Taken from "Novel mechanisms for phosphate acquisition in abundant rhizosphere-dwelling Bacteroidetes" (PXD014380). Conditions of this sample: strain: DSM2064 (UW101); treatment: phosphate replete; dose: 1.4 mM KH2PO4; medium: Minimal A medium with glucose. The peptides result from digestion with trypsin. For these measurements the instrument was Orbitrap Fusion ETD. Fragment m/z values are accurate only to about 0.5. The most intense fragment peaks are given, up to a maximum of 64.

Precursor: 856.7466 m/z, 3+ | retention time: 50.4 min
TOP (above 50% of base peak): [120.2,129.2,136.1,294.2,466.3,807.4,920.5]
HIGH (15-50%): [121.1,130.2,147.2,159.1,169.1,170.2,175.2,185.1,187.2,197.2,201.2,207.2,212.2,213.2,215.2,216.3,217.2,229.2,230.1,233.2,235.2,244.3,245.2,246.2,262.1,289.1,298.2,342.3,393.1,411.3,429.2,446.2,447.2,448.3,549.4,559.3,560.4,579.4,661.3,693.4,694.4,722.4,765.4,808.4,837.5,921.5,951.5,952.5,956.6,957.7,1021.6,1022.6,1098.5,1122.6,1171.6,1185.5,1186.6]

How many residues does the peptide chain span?
It contains 22 residues.

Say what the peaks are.
120.2 is imm(F), 129.2 is y1-H2O, 136.1 is imm(Y), 147.2 is y1, 159.1 is b3++, 289.1 is a3, 294.2 is y2, 429.2 is b4-NH3, 446.2 is b4, 466.3 is y4, 559.3 is b5, 560.4 is b5 isotope, 579.4 is y5, 693.4 is y6, 722.4 is b6, 765.4 is b13-H2O++, 807.4 is y7, 808.4 is y7 isotope, 837.5 is b7, 920.5 is y8, 921.5 is y8 isotope, 951.5 is b8, 952.5 is b8 isotope, 1021.6 is y9, 1022.6 is y9 isotope, 1098.5 is b9, 1122.6 is y10, 1185.5 is b10, 1186.6 is b10 isotope

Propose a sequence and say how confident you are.
KSTELYDNFSFNTTLNNIGDFK, very strong

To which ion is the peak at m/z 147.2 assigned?
For m/z 147.2, the assignment is y1: the last residue (K), charge 1+.

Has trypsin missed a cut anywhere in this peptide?
1; cleavage was missed after K1.

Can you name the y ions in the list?
y1, y2, y4, y5, y6, y7, y8, y9 and y10.

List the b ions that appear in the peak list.
b3, b4, b5, b6, b7, b8, b9 and b10.